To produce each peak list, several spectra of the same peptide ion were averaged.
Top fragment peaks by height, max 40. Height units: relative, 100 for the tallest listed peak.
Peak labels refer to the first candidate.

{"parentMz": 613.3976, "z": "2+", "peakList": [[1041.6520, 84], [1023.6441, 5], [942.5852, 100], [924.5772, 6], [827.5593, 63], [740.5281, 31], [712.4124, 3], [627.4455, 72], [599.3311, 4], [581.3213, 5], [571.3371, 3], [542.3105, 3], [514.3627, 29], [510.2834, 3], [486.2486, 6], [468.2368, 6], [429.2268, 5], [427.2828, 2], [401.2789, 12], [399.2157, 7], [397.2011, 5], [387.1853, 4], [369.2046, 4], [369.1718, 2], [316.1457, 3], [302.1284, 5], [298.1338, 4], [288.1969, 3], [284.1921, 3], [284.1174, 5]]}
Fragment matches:
mz,ion
288.1969,y2
401.2789,y3
514.3627,y4
627.4455,y5
740.5281,y6
827.5593,y7
942.5852,y8
1041.6520,y9
284.1921,b3
399.2157,b4
486.2486,b5
599.3311,b6
712.4124,b7
924.5772,y8-H2O
1023.6441,y9-H2O
468.2368,b5-H2O
581.3213,b6-H2O
571.3371,a6
284.1174,VDS-H2O internal
298.1338,DSI-H2O internal
302.1284,VDS internal
316.1457,DSI internal
427.2828,SIII internal
429.2268,DSII internal
Proposed sequence: AIVDSIIILIR
Estimated confidence: almost certain, 99%
Modified residues: none
Formula: C57H104N14O15
Calculated mass: 1224.7806 Da
Matched intensity: 95%
Bonds covered: 8 of 10
Order not fixed by the main ion series: A1-I2, I10-R11

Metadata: The sample was obtained from Zea mays. The fragments were produced by CID.